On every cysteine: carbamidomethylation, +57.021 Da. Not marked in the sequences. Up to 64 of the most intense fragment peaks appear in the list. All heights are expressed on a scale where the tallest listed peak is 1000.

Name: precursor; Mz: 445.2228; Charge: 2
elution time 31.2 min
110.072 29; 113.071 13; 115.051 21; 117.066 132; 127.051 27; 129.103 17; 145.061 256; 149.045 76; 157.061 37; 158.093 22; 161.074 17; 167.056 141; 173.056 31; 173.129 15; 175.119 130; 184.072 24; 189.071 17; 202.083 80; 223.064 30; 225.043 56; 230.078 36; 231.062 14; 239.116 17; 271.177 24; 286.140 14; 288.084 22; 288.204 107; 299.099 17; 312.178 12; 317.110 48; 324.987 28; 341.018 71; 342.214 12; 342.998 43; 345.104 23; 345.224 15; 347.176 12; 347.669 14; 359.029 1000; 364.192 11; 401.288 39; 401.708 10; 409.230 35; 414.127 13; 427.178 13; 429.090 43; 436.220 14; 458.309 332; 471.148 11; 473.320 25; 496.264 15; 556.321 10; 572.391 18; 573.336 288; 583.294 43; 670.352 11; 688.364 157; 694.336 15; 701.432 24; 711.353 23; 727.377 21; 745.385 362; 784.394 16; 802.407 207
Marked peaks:
y1	175.119
y2	288.204
y3	401.288
y4	458.309
y5	573.336
y6	688.364
y7	745.385
y8	802.407
y8^2+	401.708
b2	145.061
b3	202.083
b4	317.110
y1-NH3	158.093
y2-NH3	271.177
y6-H2O	670.352
y7-H2O	727.377
y7-H2O^2+	364.192
y8-H2O	784.394
b2-H2O	127.051
b3-H2O	184.072
b4-H2O	299.099
b5-H2O	414.127
b6-H2O	471.148
a2	117.066
parent-H2O^2+	436.220
GG internal	115.051
GD internal	173.056
GGD internal	230.078
DD internal	231.062
DGL internal	286.140
GDD internal	288.084
GGDD internal	345.104
Best match: SGGDDGLLR, probability 0.99
Modifications: none | Elemental formula: C35H60N12O15 | Monoisotopic mass: 888.4301 Da | Precursor mass error: +1.1 ppm | Explained intensity: 57% | Bonds covered: 8 of 8 | Source protein: Diphthine methyltransferase (DPH7, Q9BTV6) | Residues: 213-221 | Species: Homo sapiens | Order not fixed by the main ion series: none

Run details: The sample under study is from Homo sapiens. Which fragmentation method? HCD.